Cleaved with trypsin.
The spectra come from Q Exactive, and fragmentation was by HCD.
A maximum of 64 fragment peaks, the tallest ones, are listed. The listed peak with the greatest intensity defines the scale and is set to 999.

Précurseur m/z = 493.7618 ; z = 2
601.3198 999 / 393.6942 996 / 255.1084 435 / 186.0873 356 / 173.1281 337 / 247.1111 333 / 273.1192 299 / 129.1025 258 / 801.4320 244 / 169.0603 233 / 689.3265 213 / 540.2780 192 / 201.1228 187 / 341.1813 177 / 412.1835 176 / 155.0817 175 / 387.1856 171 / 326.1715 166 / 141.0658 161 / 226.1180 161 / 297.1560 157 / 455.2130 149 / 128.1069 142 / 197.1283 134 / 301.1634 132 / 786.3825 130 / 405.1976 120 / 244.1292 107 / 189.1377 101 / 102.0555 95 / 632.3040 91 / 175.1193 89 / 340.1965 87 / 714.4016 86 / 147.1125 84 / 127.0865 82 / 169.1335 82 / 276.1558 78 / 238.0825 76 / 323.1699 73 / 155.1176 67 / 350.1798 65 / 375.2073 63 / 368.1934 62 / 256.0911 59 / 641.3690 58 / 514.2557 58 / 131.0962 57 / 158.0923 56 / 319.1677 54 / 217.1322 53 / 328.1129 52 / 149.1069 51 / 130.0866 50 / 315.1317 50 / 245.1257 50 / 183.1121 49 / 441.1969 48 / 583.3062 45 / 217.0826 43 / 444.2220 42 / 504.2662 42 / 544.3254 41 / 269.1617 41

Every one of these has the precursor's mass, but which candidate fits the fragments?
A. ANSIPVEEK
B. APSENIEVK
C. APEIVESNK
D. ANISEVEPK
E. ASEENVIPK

Choose A, ANSIPVEEK.

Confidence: 99%
Peak assignments: 147.1125 = y1 +K, 276.1558 = y2 +E, 405.1976 = y3 +E, 504.2662 = y4 +V, 601.3198 = y5 +P, 301.1634 = y5++, 714.4016 = y6 +I, 801.4320 = y7 +S, 186.0873 = b2 +AN, 273.1192 = b3 +S, 129.1025 = y1-H2O, 130.0866 = y1-NH3, 387.1856 = y3-H2O, 583.3062 = y5-H2O, 169.0603 = b2-NH3, 255.1084 = b3-H2O, 256.0911 = b3-NH3, 368.1934 = b4-H2O, 158.0923 = a2, 245.1257 = a3, 326.1715 = int(PVE), 455.2130 = int(PVEE), 102.0555 = imm E